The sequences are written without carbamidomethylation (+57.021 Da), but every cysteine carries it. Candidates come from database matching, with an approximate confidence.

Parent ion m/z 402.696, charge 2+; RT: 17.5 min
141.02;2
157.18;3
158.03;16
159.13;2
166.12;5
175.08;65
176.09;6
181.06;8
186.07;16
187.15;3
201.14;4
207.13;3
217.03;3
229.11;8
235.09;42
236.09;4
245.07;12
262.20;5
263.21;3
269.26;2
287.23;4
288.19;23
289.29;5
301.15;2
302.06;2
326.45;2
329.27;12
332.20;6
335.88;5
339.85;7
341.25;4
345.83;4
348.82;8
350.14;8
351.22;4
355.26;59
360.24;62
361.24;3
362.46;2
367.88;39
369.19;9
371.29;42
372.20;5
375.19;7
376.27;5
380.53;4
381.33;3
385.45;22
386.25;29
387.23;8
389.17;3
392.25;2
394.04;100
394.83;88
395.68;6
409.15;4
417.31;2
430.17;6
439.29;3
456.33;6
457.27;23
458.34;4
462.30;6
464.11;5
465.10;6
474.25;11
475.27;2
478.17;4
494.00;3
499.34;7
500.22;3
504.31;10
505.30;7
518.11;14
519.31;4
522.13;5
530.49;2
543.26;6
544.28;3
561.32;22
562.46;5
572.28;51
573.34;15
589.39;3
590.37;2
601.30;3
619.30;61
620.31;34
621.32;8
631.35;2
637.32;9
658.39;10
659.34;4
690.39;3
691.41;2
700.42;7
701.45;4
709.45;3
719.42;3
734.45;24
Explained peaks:
a2 or y1-NH3	158.03
y1	175.08
b2	186.07
y2-NH3	245.07
y2	262.20
b3	301.15
y3	375.19
p-H2O++	394.04
b4	430.17
y4	504.31
b5	543.26
y5-H2O	601.30
y5	619.30
y6	690.39
y6 isotope	691.41
Candidate: NADEISR
Probability: 95%
Modifications: none
Chemical formula: C31H53N11O14
Monoisotopic mass: 803.3773 Da
Matched intensity: 26%
Observed mass: 803.377 Da
Order taken from the database: none

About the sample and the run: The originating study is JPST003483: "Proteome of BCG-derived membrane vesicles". The sample is from Mycobacterium tuberculosis variant bovis BCG. The proteomes of membrane vesicles (extracellular vesicles) from Mycobacterium bovis BCG were compared between two culture conditions: static culture in Sauton's medium, used for vaccine production, and planktonic culture in Mueller-Hinton II broth. Two samples came from each condition. Sample details: strain: BCG; material: membrane vesicles; extract: SDS-PAGE in-gel tryptic digest. Protease used: trypsin. The experiment used LTQ Orbitrap Velos Pro as its mass spectrometer. Low-resolution MS/MS; allow 0.5 m/z on fragment masses.